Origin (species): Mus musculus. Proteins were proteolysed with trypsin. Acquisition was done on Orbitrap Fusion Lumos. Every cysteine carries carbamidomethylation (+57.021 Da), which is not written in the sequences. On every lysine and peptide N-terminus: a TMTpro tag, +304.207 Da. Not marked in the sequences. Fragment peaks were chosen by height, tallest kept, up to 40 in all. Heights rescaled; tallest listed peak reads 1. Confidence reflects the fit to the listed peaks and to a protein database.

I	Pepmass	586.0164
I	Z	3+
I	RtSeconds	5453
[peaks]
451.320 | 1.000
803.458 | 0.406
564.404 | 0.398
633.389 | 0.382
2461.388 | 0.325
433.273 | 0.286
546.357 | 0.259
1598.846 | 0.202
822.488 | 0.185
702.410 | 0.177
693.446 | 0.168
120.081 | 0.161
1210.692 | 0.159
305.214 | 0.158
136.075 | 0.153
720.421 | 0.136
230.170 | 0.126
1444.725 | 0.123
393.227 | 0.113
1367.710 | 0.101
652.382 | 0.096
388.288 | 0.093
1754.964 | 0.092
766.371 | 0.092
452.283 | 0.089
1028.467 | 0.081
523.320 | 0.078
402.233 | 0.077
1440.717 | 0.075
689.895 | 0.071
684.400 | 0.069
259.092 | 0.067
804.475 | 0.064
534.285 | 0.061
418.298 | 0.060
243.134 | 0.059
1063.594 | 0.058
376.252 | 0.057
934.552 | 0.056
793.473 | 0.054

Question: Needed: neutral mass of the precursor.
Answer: First m/z − 1.00728, then × 3: 1755.027 Da.

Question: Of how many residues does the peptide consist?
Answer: 10 amino acid residues.

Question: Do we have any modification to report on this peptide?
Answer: Negative.

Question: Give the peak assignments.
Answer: {"y1 +K": 451.320, "y2 +L": 564.404, "y3 +E": 693.446, "y4 +E": 822.488, "y8": 1210.692, "b1 +Q": 433.273, "b2 +L": 546.357, "b3 +S": 633.389, "b4 +S": 720.421, "b6 +TI": 934.552, "b7 +E": 1063.594, "y4-H2O": 804.475, "b4-H2O": 702.410, "b5-H2O": 803.458, "int IE": 243.134, "int EE": 259.092, "whole tag": 305.214}

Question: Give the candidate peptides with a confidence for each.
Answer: QLSSTIEELK
Reliability: near certain

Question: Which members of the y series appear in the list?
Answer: y1, y2, y3, y4 and y8.